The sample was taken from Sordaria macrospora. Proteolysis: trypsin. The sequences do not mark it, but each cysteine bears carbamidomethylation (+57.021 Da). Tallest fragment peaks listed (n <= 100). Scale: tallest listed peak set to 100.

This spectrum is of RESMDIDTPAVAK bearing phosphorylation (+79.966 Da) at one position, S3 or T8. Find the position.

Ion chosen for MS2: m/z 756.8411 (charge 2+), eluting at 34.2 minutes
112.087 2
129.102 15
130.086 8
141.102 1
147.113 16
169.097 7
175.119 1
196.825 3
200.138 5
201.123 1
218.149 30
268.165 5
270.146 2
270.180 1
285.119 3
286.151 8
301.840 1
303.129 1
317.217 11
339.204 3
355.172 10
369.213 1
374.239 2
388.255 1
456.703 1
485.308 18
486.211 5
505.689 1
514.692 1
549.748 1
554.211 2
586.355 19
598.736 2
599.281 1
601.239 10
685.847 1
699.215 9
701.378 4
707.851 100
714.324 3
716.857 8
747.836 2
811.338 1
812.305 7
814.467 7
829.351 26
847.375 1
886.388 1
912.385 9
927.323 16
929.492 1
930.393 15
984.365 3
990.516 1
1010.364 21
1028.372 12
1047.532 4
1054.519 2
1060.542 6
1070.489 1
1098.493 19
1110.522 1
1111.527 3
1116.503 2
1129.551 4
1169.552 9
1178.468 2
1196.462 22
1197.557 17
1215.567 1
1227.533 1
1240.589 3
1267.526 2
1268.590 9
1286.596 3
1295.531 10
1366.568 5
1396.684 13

y6 at 586.355, b5 at 699.215 and b7 at 927.323 can be matched with the modification on S3, but not with it on T8. RES[+79.9663]MDIDTPAVAK, with S3 as the site.

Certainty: 99%
Assignments: y1 147.11 | y2 218.15 | y3 317.22 | y4 388.26 | y5 485.31 | y6 586.36 | y7 701.38 | y8 814.47 | y9 929.49 | y10 1060.54 | y11 1227.53 | b2 286.15 | b5 699.22 | b6 812.31 | b7 927.32 | b8 1028.37 | b8++ 514.69 | b10 1196.46 | b10++ 598.74 | b11 1295.53 | b12 1366.57 | y1-H2O 129.10 | y1-NH3 130.09 | y2-H2O 200.14 | y2-NH3 201.12 | y11-H3PO4 1129.55 | b3-H3PO4 355.17 | b4-H3PO4 486.21 | b5-H3PO4 601.24 | b6-H3PO4 714.32 | b7-H3PO4 829.35 | b8-H3PO4 930.39 | b8-H2O 1010.36 | b8-H2O++ 505.69 | b9-H2O++ 554.21 | b10-H3PO4 1098.49 | b10-H3PO4++ 549.75 | b11-H3PO4 1197.56 | b11-H3PO4++ 599.28 | b12-H3PO4 1268.59 | p-H3PO4++ 707.85 | p-H2O++ 747.84 | internal PA-CO 141.10 | internal PA 169.10 | internal PAV 268.17 | internal TPA 270.15 | internal PAVA 339.20 | internal TPAV 369.21 | imm R-NH3 112.09